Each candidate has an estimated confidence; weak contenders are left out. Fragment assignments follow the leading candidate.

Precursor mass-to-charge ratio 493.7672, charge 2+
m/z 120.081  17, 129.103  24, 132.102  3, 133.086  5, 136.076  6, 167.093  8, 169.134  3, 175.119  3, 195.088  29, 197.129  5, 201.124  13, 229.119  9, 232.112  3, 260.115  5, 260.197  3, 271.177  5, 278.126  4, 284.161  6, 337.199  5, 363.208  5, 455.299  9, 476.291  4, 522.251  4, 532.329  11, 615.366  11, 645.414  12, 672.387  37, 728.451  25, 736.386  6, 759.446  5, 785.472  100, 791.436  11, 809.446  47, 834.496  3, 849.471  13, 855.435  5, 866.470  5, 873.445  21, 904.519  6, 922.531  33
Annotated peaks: 132.102 y_1, 167.093 a_2, 195.088 b_2, 271.177 y_2-NH3, 278.126 b_3-CH4SO, 522.251 b_5-CH4SO, 532.329 y_4, 645.414 y_5, 728.451 y_6-CH4SO, 785.472 y_7-CH4SO, 791.436 b_7-CH4SO, 849.471 y_7, 855.435 b_7
Assignment: HGM(+15.99)IMLRI, 99%
Mods: oxidation on M3
Formula: C42H75N13O10S2
Calculated mass: 985.5201 Da
Bonds covered: 5 of 7
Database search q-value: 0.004
Protein match: Coatomer subunit delta (ARCN1, P48444)
Organism: Homo sapiens
Observed mass: 985.520 Da

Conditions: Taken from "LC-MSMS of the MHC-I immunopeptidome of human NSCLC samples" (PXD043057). The sample was obtained from Homo sapiens. Sample details: material: lung tumor tissue; clinical group: non-small cell lung carcinoma; extract: MHC class I immunoprecipitation (W6/32), eluted peptides. Protease digestion: not performed. Spectra from orbitrap.